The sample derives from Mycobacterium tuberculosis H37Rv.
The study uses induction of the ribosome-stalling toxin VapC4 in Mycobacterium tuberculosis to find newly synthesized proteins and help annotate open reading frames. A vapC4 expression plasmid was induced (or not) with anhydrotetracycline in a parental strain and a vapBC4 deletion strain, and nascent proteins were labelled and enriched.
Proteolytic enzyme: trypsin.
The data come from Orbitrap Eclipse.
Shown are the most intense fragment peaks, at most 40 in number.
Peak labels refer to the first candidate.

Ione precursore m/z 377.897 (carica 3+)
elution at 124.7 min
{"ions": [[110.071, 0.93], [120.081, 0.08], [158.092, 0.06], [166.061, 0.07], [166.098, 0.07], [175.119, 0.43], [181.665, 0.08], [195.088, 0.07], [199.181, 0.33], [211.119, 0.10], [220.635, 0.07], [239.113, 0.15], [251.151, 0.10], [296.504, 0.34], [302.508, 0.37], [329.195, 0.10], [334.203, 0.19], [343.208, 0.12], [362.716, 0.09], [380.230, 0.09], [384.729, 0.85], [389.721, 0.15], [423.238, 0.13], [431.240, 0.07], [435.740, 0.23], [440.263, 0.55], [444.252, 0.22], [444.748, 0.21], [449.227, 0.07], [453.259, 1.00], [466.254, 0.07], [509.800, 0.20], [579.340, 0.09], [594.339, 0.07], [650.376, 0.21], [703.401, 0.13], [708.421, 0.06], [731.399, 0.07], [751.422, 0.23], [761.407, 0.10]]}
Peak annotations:
y1 +R 175.119
y3 +PA 343.208
y4 +P 440.263
y4^2 220.635
y6^2 +AR 334.203
y7^2 +T 384.729
y8^2 +H 453.259
y8^3 302.508
y9^2 +I 509.800
y1-NH3 158.092
y4-NH3 423.238
y5-NH3 579.340
y6-NH3 650.376
y7-NH3 751.422
y8-H2O^2 444.252
y8-NH3^2 444.748
a2 199.181
internal HT-CO 211.119
internal HT 239.113
internal IH 251.151
internal TAR 329.195
internal HTAR 466.254
imm H 110.071
Ranking:
1) LIHTARPPAR, confident
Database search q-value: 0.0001
Measured neutral mass: 1130.669 Da
Stretches of unproven order: A5-R6, P8-A9